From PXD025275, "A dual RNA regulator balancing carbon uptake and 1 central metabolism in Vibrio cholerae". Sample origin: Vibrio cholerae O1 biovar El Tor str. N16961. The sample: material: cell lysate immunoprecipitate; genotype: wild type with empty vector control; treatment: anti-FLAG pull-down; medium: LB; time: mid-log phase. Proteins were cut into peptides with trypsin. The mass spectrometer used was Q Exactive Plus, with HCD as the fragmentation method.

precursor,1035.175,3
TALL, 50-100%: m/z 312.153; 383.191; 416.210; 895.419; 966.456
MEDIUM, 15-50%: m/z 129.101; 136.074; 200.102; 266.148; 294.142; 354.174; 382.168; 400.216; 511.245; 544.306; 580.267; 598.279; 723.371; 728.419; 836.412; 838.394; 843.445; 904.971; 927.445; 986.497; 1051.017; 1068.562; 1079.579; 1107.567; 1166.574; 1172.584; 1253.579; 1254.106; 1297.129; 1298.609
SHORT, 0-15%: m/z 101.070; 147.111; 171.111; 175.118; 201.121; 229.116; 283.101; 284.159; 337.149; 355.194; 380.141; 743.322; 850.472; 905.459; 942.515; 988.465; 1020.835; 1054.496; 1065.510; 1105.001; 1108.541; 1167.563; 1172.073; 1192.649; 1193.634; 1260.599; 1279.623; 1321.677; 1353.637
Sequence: (pyro)-QTVAQSYELEYGTDTLEIHVDAIKPGDK (99%)
Calculated monoisotopic mass: 3102.5033 Da | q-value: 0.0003 | Observed mass: 3102.503 Da | Residues the ladder does not order: Q1-V3, G12-L16, A22-I23, P25-D27
Identified fragments:
Q immonium	101.070
y(1)-H2O	129.101
Y immonium	136.074
y(1)	147.111
int VA	171.111
int AQ	200.102
int TV	201.121
a(3)	284.159
b(3)-H2O	294.142
b(3)	312.153
a(4)	355.194
int SYE	380.141
b(4)	383.191
int TVAQ	400.216
y(4)	416.210
b(5)	511.245
y(5)	544.306
b(6)-H2O	580.267
b(6)	598.279
y(7)	728.419
b(7)-H2O	743.322
y(8)	843.445
y(17)^2	904.971
y(9)	942.515
y(18)^2	986.497
y(19)^2	1051.017
y(10)	1079.579
y(20)^2	1107.567
y(21)^2	1172.073
y(21)^2 isotope	1172.584
y(11)	1192.649
y(23)^2	1297.129
y(12)	1321.677